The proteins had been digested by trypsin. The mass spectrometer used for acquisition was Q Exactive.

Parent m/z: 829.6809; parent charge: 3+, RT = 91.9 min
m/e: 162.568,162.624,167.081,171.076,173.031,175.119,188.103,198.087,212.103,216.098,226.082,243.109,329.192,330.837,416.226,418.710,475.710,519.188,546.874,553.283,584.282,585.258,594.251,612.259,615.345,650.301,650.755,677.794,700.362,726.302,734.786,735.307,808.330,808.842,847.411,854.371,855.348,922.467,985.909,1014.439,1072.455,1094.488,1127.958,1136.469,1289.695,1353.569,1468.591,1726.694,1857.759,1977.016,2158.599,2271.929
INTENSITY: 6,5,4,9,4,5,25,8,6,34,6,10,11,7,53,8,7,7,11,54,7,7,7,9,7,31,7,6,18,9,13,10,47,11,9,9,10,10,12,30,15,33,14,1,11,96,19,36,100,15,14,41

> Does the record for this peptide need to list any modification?
Yes, it has carbamidomethylation on C15.

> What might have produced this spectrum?
NTEDGLNQFDGSDSC[+57.0215]FFHSGPR
Confidence in the match: 0.99

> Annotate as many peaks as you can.
- y16, 1857.759
- y12, 1353.569
- y5, 553.283
- y4, 416.226
- y14++, 808.330
- y20, 2271.929
- y15-NH3, 1726.694
- b2, 216.098
- y9, 1094.488
- y18++, 1014.439
- a2, 188.103
- y13, 1468.591
- y6, 700.362
- y20-NH3++, 1127.958
- y3, 329.192
- int(NQ), 243.109
- b8-NH3, 855.348
- b6-H2O, 612.259
- b7-H2O, 726.302
- y7, 847.411
- b8-H2O, 854.371
- b2-H2O, 198.087
- y1, 175.119
- y20++, 1136.469

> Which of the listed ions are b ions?
b2.

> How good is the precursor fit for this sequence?
Calculated m/z 829.6804 implies an error of +0.6 ppm.